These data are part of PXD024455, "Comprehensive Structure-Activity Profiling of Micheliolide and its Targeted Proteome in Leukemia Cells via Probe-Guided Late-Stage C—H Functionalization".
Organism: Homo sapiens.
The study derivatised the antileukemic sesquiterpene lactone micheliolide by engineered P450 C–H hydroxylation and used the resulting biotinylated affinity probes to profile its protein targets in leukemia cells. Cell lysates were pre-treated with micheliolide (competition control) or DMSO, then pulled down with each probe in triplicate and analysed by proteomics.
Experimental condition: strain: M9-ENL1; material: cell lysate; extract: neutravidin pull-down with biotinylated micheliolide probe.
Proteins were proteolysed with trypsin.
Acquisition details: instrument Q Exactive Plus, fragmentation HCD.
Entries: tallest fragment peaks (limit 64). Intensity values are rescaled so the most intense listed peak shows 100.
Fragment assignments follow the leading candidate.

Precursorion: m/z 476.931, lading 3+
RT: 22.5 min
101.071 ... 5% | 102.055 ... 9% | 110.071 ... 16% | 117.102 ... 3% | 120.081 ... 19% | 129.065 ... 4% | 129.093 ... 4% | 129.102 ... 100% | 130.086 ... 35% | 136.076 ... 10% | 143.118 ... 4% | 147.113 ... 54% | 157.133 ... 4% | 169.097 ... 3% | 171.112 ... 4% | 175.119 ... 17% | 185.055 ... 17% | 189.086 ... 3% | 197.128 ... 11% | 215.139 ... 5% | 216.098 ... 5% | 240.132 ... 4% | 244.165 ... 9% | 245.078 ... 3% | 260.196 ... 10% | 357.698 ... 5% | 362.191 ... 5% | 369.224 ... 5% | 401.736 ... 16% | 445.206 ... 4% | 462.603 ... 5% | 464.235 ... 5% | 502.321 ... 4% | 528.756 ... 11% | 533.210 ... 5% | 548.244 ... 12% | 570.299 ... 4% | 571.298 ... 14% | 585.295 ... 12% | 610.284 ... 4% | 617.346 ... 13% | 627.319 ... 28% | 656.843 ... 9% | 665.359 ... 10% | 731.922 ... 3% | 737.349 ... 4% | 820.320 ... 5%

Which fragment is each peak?
147.113	y1
260.196	y2
502.321	y4
617.346	y5
401.736	y7^2
665.359	y11^2
627.319	b5
464.235	b8^2
528.756	b9^2
585.295	b10^2
129.102	y1-H2O
130.086	y1-NH3
656.843	y11-NH3^2
610.284	b5-NH3
101.071	imm Q
102.055	imm E

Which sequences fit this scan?
VQRQDGKDEIIK
Est. probability: 99%

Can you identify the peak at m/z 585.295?
The m/z 585.295 peak is b10^2, meaning the first 10 residues (VQRQDGKDEI), charge 2+.

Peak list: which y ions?
y1, y2, y4, y5, y7 and y11.

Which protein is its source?
Cytoplasmic FMR1-interacting protein 2 (CYFIP2, Q96F07), residues 1210 to 1221.

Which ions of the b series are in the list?
b5, b8, b9 and b10.